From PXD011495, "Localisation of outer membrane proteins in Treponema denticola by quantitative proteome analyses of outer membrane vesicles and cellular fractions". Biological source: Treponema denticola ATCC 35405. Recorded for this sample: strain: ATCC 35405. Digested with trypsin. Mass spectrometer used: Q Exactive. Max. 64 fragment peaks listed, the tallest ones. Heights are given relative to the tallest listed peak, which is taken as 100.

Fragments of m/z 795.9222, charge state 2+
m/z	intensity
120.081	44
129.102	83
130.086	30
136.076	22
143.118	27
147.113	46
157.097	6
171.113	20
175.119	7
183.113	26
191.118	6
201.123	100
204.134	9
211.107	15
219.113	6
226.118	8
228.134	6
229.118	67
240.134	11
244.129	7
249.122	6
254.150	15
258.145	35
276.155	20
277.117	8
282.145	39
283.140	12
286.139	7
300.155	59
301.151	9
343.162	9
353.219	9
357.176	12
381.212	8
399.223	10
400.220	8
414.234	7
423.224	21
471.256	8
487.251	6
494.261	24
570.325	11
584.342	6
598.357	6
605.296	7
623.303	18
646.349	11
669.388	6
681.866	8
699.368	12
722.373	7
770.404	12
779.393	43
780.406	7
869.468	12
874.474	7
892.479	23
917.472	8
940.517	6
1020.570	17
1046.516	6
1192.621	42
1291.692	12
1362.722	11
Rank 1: EVAVGDKLGVEAFEK, 0.99
Mods: none; Mass error: -0.2 ppm; Explained intensity: 83%; Bonds covered: 12 of 14; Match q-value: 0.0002; Protein match: Large ribosomal subunit protein uL3 (rplC, Q73PN1); Observed mass: 1589.830 Da; Order not shown by the fragments: E1-V2, G5-D6
Annotation: 201.123 -> a2 | 129.102 -> y1-H2O | 229.118 -> b2 | 300.155 -> b3 | 147.113 -> y1 | 120.081 -> imm. F | 779.393 -> y7 | 1192.621 -> y11 | 282.145 -> b3-H2O | 258.145 -> y2-H2O | 130.086 -> y1-NH3 | 143.118 -> internal-VA-CO | 494.261 -> y4 | 892.479 -> y8 | 423.224 -> y3 | 276.155 -> y2 | 171.113 -> internal-VA | 623.303 -> y5 | 1020.570 -> y9 | 211.107 -> b2-H2O | 357.176 -> internal-GVEA | 699.368 -> b7 | 869.468 -> b9 | 1291.692 -> y12 | 1362.722 -> y13 | 646.349 -> y12++ | 399.223 -> b4 | 343.162 -> internal-AVGD | 301.151 -> internal-GDK | 381.212 -> b4-H2O | 400.220 -> internal-VGDK | 277.117 -> internal-FE | 681.866 -> y13++ | 722.373 -> y6 | 286.139 -> internal-GVE | 244.129 -> internal-DK | 414.234 -> internal-GDKL | 605.296 -> y5-H2O | 874.474 -> y8-H2O | 228.134 -> internal-AVG | 191.118 -> internal-AF-CO | 249.122 -> internal-FE-CO | 219.113 -> internal-AF | 157.097 -> internal-VG